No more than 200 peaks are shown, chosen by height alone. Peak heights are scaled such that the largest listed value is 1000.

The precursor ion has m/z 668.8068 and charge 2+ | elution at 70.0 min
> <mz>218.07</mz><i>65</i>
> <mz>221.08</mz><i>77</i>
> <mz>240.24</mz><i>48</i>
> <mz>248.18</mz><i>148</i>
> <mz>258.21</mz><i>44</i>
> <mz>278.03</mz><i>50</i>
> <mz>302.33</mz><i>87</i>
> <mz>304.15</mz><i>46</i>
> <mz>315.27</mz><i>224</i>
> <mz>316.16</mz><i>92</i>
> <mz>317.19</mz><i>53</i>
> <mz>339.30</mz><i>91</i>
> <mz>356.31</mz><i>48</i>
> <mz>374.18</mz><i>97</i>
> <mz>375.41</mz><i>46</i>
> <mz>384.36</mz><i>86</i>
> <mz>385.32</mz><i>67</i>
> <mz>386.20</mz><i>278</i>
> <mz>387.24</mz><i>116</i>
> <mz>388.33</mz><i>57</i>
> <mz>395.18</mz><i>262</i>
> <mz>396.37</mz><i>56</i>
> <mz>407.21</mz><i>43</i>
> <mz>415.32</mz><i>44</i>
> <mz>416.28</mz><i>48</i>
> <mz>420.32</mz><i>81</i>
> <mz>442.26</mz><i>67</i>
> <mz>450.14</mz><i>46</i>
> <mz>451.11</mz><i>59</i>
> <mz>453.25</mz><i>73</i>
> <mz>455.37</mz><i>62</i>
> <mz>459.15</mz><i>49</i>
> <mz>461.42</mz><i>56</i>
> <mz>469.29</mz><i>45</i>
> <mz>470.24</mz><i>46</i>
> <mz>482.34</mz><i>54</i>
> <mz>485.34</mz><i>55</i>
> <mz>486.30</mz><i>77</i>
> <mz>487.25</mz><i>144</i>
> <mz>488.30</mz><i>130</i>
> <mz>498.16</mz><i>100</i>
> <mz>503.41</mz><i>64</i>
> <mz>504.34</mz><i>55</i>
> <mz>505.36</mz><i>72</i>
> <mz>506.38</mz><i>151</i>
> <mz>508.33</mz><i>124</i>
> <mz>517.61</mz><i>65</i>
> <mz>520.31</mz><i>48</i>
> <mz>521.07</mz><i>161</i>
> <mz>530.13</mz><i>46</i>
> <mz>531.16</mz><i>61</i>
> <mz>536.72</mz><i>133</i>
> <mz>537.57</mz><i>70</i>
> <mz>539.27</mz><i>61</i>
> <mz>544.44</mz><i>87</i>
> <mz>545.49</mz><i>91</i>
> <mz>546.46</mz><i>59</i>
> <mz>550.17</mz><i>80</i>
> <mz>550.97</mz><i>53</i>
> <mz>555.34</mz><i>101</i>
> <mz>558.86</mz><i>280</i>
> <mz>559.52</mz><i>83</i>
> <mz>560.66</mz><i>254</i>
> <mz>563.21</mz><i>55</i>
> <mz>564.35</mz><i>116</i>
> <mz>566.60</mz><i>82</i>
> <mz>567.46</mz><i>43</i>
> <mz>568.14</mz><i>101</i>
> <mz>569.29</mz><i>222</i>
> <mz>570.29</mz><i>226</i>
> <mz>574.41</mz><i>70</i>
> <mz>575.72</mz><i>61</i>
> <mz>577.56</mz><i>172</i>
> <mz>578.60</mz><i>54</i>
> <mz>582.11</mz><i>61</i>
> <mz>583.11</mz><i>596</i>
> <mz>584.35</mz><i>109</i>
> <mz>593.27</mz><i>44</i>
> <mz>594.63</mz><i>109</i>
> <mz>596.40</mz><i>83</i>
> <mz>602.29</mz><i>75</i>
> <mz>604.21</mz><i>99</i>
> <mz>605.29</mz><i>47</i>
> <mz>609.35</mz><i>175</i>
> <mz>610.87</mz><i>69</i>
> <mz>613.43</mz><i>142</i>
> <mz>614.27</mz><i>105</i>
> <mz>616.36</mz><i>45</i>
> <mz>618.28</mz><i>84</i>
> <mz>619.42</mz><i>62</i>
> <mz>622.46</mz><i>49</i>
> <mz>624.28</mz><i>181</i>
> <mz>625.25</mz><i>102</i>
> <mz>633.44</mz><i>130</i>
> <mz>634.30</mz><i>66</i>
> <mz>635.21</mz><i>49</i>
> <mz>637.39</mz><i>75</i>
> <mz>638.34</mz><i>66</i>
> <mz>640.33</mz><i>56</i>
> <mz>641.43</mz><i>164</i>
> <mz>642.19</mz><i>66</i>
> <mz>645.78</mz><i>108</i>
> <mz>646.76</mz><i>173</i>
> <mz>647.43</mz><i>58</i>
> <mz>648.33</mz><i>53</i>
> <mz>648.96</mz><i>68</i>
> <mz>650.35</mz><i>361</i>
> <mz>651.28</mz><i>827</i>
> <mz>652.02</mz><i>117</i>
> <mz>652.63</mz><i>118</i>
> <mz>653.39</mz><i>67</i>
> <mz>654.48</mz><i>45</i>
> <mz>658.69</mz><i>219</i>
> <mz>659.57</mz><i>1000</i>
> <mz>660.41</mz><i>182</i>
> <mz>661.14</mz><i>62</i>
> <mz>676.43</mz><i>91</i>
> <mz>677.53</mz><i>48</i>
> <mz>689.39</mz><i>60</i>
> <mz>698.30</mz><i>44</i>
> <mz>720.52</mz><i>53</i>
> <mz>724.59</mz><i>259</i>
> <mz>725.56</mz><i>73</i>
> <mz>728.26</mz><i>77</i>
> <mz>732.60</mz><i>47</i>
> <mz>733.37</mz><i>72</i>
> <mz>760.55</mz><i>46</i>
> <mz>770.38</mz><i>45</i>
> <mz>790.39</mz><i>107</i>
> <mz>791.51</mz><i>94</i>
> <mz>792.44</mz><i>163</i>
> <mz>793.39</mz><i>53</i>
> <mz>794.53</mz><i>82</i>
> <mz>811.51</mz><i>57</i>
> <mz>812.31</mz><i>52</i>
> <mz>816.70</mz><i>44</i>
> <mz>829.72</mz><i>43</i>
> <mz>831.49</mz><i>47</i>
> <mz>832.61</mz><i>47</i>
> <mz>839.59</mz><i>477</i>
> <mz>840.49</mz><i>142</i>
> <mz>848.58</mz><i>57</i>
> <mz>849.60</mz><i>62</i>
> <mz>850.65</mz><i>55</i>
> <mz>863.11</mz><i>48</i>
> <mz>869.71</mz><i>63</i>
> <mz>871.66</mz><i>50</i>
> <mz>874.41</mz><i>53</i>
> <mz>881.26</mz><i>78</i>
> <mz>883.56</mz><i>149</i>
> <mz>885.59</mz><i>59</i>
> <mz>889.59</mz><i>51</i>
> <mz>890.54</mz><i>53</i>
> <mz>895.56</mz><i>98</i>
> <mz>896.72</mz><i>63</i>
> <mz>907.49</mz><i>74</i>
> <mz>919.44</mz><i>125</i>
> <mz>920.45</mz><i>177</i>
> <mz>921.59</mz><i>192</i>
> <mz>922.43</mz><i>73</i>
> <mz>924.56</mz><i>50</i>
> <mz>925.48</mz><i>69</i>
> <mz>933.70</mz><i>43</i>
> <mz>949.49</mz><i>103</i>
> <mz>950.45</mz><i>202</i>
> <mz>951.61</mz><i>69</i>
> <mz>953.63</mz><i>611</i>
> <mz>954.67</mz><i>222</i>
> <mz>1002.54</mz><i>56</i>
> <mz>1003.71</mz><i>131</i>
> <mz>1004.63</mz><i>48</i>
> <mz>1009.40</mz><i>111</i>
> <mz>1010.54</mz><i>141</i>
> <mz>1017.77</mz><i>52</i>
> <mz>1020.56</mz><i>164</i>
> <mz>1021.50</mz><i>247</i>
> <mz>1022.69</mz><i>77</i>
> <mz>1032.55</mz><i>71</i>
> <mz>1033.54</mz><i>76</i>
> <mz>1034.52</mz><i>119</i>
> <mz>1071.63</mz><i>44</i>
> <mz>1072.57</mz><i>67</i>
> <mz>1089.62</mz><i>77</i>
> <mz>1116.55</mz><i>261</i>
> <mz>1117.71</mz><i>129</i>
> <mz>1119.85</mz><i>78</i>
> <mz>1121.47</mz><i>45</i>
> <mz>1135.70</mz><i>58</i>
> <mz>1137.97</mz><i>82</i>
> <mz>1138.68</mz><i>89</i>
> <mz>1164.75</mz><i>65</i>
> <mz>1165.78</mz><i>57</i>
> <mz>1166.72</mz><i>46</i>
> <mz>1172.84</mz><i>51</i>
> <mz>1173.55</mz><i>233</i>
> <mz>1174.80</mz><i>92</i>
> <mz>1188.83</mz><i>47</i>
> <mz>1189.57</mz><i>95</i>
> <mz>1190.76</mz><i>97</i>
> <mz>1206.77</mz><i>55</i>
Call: YGYNDDTLFTK
Assignment confidence: 99%
Lower-ranked matches: n/a
Precursor mass error: +0.6 ppm | Intensity explained: 22% | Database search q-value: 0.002 | Organism: Thermaerobacillus caldiproteolyticus | Neutral mass: 1335.599 Da
Peaks accounted for: [(221.08, "b2"), (248.18, "y2"), (384.36, "b3"), (395.18, "y3"), (396.37, "y3 13C"), (470.24, "a4"), (498.16, "b4"), (508.33, "y4"), (609.35, "y5"), (613.43, "b5"), (659.57, "prec-H2O^2+"), (724.59, "y6"), (725.56, "y6 13C"), (728.26, "b6"), (839.59, "y7"), (840.49, "y7 13C"), (953.63, "y8"), (954.67, "y8 13C"), (1089.62, "b9"), (1116.55, "y9"), (1117.71, "y9 13C"), (1173.55, "y10")]

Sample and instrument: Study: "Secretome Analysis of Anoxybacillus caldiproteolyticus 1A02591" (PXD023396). Taxonomy: Thermaerobacillus caldiproteolyticus. Experimental condition: strain: 1A02591; material: culture supernatant (secretome); medium: casein medium (0.3% casein, 0.2% yeast extract, artificial seawater, pH 7.5); time: 12 h growth at 55°C; extract: TCA/acetone precipitated proteins, trypsin digest; genome: JAEILW000000000. The proteins had been digested by trypsin. Data were collected with CID fragmentation on LTQ Orbitrap Elite. Fragment masses are of low resolution, good to about 0.5 m/z.